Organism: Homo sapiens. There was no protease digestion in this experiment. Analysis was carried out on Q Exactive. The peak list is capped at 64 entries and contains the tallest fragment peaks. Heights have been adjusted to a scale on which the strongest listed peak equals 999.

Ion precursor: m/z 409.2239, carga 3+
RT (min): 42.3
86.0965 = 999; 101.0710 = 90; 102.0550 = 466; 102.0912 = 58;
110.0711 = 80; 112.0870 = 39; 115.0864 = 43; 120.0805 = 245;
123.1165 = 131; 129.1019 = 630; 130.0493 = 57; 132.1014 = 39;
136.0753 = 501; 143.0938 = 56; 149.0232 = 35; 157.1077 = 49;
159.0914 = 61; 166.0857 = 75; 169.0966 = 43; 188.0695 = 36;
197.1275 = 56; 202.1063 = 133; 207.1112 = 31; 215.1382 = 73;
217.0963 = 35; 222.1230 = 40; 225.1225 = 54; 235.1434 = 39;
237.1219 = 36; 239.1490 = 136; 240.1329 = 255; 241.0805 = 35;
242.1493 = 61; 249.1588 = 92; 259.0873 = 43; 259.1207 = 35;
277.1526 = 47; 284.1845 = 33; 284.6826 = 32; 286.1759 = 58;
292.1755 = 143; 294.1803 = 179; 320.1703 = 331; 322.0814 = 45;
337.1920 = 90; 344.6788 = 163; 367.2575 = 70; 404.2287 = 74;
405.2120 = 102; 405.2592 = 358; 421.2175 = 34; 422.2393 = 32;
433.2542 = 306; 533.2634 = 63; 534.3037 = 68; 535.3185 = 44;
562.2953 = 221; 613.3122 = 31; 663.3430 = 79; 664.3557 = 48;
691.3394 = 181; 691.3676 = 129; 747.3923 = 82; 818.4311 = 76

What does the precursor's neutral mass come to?
Result 1224.650 Da; calc: (m/z − 1.00728) × 3.

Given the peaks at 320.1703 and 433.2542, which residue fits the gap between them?
The gap amounts to 113.0839; the matching residue is leucine or isoleucine (L/I) at residue mass 113.0841.

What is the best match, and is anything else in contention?
RYIEELQKF
Estimated confidence: confident, 99%
Next best: none found

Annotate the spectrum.
imm. L/I 86.0965
imm. Q 101.0710
imm. E 102.0550
imm. R-NH3 112.0870
imm. F 120.0805
imm. Y 136.0753
y1 166.0857
int(LQ) 242.1493
y2-NH3 277.1526
a2 292.1755
y2 294.1803
b2 320.1703
y3-H2O 404.2287
y3-NH3 405.2120
a3 405.2592
y3 422.2393
b3 433.2542
a4 534.3037
y4 535.3185
b4 562.2953
a5 663.3430
b5 691.3394

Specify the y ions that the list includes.
y1, y2, y3 and y4.

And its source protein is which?
Ras-specific guanine nucleotide-releasing factor RalGPS1 (RALGPS1, Q5JS13), residues 266 to 274.

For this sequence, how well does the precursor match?
That is an error of -0.3 ppm, since the calculated m/z is 409.2240.